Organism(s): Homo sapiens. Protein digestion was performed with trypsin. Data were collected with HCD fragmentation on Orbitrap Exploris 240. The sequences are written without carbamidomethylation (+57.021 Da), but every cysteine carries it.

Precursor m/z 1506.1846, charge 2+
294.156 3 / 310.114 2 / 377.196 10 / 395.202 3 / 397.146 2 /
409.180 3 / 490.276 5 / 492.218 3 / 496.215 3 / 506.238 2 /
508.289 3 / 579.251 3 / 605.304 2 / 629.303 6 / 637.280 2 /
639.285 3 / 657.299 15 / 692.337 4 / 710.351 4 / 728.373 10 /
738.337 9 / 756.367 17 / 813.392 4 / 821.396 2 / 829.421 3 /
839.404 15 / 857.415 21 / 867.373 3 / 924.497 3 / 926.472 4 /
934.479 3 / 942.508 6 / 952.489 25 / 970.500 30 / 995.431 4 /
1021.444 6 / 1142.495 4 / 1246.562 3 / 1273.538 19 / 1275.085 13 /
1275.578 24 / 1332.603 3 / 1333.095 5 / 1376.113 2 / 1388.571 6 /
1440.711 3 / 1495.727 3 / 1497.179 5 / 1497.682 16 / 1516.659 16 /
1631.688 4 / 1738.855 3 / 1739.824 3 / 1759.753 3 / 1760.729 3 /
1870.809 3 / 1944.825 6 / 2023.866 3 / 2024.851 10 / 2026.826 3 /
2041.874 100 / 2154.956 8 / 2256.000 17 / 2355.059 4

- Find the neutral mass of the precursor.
  Taking the proton mass 1.00728 off the m/z and then multiplying by 2 gives 3010.355 Da.

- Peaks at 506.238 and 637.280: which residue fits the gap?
  The difference is 131.042, which corresponds to methionine (M), residue mass 131.040.

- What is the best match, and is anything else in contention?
  FLSN(+0.98)GHVTIPGQQDKDMFQETMEAMR
Assignment confidence: 98%

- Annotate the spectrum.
  GHV internal 294.156 | N(+0.98)GH internal 310.114 | y3+ 377.196 | GHVT internal 395.202 | SN(+0.98)GH internal 397.146 | N(+0.98)GHV internal 409.180 | y4+ 506.238 | a6+ 629.303 | y5+ 637.280 | b6-H2O+ 639.285 | b6+ 657.299 | a7+ 728.373 | y6+ 738.337 | b7+ 756.367 | a8+ 829.421 | b8-H2O+ 839.404 | b8+ 857.415 | y7+ 867.373 | a9+ 942.508 | b9-H2O+ 952.489 | b9+ 970.500 | y8+ 995.431 | y17++ 1021.444 | y9+ 1142.495 | y21++ 1246.562 | y10+ 1273.538 | y22++ 1275.085 | y22++ isotope 1275.578 | y23++ 1332.603 | y23++ isotope 1333.095 | y24++ 1376.113 | y11+ 1388.571 | b14+ 1495.727 | prec-H2O++ 1497.179 | prec-NH3++ 1497.682 | y12+ 1516.659 | y13+ 1631.688 | b16+ 1738.855 | y14+ 1759.753 | y16+ 1944.825 | y17-H2O+ 2023.866 | y17-NH3+ 2024.851 | y17+ 2041.874 | y18+ 2154.956 | y19+ 2256.000 | y20+ 2355.059

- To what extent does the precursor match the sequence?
  The m/z should be 1506.1884 in theory, so the error is -2.5 ppm.

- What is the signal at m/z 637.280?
  m/z 637.280 represents y5+, namely the last 5 residues (MEAMR), charge 1+.

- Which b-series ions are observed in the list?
  b6, b7, b8, b9, b14 and b16.